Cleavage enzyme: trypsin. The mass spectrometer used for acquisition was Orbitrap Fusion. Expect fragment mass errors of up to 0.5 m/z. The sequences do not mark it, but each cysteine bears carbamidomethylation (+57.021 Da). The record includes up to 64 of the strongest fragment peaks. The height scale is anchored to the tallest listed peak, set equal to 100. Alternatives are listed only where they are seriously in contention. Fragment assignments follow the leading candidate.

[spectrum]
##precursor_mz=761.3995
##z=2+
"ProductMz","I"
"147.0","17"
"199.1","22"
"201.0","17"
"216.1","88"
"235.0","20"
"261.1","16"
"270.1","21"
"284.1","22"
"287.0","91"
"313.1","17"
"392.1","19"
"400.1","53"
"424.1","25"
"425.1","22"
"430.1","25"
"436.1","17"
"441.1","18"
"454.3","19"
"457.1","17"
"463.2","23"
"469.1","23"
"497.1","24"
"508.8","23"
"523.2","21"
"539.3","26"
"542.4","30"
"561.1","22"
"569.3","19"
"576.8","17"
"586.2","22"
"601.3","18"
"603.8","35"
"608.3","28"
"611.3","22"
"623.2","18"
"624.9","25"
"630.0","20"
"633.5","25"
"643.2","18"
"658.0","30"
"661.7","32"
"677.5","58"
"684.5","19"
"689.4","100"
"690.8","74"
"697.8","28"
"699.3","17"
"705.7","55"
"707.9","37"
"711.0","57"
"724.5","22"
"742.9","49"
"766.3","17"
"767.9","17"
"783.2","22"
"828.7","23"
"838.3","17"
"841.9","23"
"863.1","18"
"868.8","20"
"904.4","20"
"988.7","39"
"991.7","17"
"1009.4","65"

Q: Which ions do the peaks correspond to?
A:
- y1, 147.0
- y2, 261.1
- y3, 424.1
- y4, 523.2
- y7, 766.3
- y10, 1009.4
- b2, 216.1
- b3, 287.0
- b4, 400.1
- b3-NH3, 270.1

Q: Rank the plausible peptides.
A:
#1 SQALIDGAATAVYNK [99%]

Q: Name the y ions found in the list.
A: y1, y2, y3, y4, y7 and y10.

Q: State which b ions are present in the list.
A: b2, b3 and b4.

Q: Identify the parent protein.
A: Phycocyanin, alpha subunit (Tery_5048, Q10UW8), residues 48 to 62.

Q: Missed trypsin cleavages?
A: The peptide contains none.